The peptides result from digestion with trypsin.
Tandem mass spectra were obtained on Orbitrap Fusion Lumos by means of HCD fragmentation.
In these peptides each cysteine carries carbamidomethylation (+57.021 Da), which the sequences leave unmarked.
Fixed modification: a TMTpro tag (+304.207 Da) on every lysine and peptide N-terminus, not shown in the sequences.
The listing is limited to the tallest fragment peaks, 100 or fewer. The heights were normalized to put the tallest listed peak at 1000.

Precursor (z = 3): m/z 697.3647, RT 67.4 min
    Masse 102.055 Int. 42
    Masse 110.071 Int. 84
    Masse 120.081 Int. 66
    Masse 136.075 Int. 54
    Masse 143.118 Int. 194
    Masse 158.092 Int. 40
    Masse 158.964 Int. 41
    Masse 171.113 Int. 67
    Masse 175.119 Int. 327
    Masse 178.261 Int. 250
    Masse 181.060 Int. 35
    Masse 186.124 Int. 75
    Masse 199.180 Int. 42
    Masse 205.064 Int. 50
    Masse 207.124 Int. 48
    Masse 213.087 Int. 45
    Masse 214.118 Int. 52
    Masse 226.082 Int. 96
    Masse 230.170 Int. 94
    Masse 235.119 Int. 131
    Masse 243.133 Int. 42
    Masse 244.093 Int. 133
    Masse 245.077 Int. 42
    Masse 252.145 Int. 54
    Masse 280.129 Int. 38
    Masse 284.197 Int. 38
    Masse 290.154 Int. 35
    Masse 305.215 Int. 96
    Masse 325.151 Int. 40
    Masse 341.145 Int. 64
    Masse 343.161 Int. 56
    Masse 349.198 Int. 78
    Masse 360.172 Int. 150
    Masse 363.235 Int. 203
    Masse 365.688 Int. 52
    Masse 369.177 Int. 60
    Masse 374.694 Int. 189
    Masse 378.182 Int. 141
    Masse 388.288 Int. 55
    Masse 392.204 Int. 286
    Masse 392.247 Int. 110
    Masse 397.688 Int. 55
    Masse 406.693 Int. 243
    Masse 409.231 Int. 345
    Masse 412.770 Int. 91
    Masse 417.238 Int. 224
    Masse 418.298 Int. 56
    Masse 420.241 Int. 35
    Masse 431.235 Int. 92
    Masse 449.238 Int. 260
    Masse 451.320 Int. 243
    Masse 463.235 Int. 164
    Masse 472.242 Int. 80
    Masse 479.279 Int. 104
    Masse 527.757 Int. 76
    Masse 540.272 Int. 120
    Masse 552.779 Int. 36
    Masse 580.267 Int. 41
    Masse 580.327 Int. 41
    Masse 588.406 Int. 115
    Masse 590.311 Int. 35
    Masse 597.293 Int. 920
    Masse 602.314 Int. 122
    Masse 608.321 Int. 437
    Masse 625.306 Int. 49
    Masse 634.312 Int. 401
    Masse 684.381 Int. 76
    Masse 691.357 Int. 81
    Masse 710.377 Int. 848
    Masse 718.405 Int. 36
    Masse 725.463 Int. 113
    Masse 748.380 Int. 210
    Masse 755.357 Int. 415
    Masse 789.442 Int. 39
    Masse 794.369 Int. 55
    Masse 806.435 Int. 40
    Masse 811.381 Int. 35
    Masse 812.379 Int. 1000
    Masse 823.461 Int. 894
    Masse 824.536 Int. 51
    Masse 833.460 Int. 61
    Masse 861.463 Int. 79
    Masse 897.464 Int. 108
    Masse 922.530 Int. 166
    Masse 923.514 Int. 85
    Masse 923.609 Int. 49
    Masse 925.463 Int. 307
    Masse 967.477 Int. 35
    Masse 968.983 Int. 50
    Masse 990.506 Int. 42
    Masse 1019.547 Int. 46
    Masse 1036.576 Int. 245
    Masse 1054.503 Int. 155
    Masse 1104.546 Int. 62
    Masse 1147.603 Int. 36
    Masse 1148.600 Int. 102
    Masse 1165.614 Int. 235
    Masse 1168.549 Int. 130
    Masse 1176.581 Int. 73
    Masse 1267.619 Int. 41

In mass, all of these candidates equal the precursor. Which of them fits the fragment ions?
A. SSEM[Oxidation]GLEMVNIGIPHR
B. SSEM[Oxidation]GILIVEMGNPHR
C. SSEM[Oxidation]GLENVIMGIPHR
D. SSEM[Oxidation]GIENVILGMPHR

Answer D: SSEM[Oxidation]GIENVILGMPHR. b and y ions that find a matching peak: 11 for A, 9 for B, 16 for C and 18 for D.

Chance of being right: 0.99
What each peak is:
mz,ion
812.38,b(5)+
597.29,y(5)+
823.46,y(7)+
710.38,y(6)+
608.32,b(3)+
755.36,b(4)+
409.23,y(3)+
175.12,y(1)+
925.46,b(6)+
392.20,y(3)-NH3+
1036.58,y(9)+
1165.61,y(10)+
748.38,b(5)-CH4SO+
143.12,int. GI-CO
922.53,y(8)+
1054.50,b(7)+
244.09,int. EN
235.12,int. PH
1168.55,b(8)+
540.27,y(4)+
392.25,b(1)+
897.46,a(6)+
479.28,b(2)+
305.22,whole tag
226.08,int. EN-H2O
110.07,imm(H)
691.36,parent-H2O+++
861.46,b(6)-CH4SO+
186.12,int. NV-CO
171.11,int. GI
1104.55,b(8)-CH4SO+
343.16,int. ENV
794.37,b(5)-H2O+
214.12,int. NV
205.06,int. M[Oxidation]G
207.12,int. PH-CO
1019.55,y(9)-NH3+
990.51,b(7)-CH4SO+
243.13,int. IE
102.06,imm(E)
1267.62,b(9)+
580.27,y(5)-NH3+
580.33,a(3)+
158.09,y(1)-NH3+
806.44,y(7)-NH3+
325.15,int. ENV-H2O
284.20,int. ILG
1147.60,y(10)-H2O+
590.31,b(3)-H2O+